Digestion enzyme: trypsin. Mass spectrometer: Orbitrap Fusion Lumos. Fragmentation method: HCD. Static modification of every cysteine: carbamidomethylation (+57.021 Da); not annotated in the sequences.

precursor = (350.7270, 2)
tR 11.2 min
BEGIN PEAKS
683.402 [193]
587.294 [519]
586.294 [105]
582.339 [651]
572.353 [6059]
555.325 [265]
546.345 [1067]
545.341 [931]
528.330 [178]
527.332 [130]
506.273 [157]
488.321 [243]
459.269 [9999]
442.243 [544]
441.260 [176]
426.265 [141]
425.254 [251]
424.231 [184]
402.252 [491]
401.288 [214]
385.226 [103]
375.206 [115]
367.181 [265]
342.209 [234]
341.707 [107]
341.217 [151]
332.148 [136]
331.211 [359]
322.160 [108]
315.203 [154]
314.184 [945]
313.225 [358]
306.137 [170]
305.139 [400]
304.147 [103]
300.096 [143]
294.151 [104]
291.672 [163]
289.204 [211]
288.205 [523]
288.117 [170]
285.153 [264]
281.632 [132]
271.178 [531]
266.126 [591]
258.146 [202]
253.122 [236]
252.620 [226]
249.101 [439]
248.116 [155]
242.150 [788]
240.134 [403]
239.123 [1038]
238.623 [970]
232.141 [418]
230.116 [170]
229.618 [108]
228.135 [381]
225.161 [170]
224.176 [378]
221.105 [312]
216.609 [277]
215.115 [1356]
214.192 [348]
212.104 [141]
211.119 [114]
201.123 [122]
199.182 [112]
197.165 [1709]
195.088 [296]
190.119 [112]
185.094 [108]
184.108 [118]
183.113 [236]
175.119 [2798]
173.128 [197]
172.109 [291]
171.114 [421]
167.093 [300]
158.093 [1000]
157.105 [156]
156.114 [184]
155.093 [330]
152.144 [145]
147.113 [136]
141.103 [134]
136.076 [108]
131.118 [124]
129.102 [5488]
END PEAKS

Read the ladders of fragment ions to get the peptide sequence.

The 2+ precursor at m/z 350.7270 corresponds to a neutral mass of 699.439 Da.

y ions, from the C-terminus, starting at water plus a proton (19.018):
y1 175.119: +156.101 = R
y2 232.141: +57.022 = G
y3 331.211: +99.070 = V
y 459.269: +128.058 = perhaps Q, or A + G (order unknown)
y 572.353: +113.084 = L/I
MH+ minus the last y ion: 128.09 = K

Combined: KL(128.058 Da)VGR. These steps give only the mass of each gap. L = Leu or Ile.

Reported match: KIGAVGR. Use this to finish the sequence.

GA weighs 128.059, for the gap of 128.058.
The whole peptide comes to 699.439 Da, against 699.439 measured.

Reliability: 99%
Annotation: 158.093 -> y1-NH3+, 171.114 -> internal-IG, 175.119 -> y1+, 214.192 -> a2+, 215.115 -> y2-NH3+, 224.176 -> b2-H2O+, 225.161 -> b2-NH3+, 228.135 -> internal-GAV, 232.141 -> y2+, 242.150 -> internal-IGA, 314.184 -> y3-NH3+, 331.211 -> y3+, 341.217 -> internal-IGAV, 442.243 -> y5-NH3+, 459.269 -> y5+, 555.325 -> y6-NH3+, 572.353 -> y6+